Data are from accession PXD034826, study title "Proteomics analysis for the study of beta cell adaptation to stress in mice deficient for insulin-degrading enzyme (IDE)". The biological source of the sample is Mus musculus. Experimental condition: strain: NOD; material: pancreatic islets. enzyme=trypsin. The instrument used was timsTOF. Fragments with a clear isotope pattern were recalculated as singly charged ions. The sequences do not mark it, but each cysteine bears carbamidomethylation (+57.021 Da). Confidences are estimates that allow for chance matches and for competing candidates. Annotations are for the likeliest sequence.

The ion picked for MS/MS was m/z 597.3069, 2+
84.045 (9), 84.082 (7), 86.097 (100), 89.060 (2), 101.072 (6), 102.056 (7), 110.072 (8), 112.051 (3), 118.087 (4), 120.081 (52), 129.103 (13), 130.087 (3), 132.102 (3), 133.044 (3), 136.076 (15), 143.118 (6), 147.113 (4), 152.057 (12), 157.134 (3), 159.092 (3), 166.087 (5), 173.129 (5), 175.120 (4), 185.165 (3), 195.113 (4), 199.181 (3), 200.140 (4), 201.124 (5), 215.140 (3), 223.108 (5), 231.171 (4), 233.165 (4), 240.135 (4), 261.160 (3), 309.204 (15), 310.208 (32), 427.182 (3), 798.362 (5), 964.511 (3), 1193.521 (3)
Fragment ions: 86.097 = immonium L/I; 120.081 = immonium F; 84.045 = immonium Q-NH3; 101.072 = a1; 201.124 = internal TV; 173.129 = internal TV-CO; 798.362 = b8-H2O; 233.165 = internal FI-CO; 231.171 = y2; 118.087 = y1; 261.160 = internal FI; 427.182 = b4-NH3
Candidates, best first:
  QDTVIDGSFIV | doubtful, 30%
Precursor neutral mass: 1192.599 Da